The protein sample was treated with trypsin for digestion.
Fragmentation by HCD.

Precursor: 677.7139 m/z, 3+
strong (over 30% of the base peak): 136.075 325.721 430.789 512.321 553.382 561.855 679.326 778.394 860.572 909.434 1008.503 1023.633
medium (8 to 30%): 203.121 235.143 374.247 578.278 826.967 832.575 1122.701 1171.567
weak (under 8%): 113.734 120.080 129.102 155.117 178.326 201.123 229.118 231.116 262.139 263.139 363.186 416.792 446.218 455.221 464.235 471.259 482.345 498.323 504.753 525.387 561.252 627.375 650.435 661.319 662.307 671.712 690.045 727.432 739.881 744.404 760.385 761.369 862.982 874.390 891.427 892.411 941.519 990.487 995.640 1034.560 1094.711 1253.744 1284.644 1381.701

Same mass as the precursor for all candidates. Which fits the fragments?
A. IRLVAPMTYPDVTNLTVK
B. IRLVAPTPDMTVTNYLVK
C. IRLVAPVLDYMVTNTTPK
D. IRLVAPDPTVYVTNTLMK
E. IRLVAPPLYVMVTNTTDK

Candidate E, IRLVAPPLYVMVTNTTDK.

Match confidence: almost certain, 99%
Identified fragments:
129.10  y1-H2O
136.08  imm(Y)
201.12  VT internal
203.12  VM-CO internal
231.12  VM internal
235.14  YV-CO internal
262.14  y2
263.14  YV internal
325.72  b6^2
363.19  y3
374.25  b7^2
430.79  b8^2
455.22  y8^2
464.24  y4
471.26  PPLY internal
482.35  b4
504.75  y9^2
512.32  b9^2
525.39  a5
553.38  b5
561.25  y5-NH3
561.86  b10^2
578.28  y5
627.38  b11^2
650.44  b6
661.32  y6-H2O
671.71  precursor-H2O^3
679.33  y6
727.43  b13^2
739.88  y13^2
760.39  y7-H2O
761.37  y7-NH3
778.39  y7
832.58  a8
860.57  b8
891.43  y8-H2O
892.41  y8-NH3
909.43  y8
990.49  y9-H2O
995.64  a9
1008.50  y9
1023.63  b9
1094.71  a10
1122.70  b10
1171.57  y10
1253.74  b11
1284.64  y11
1381.70  y12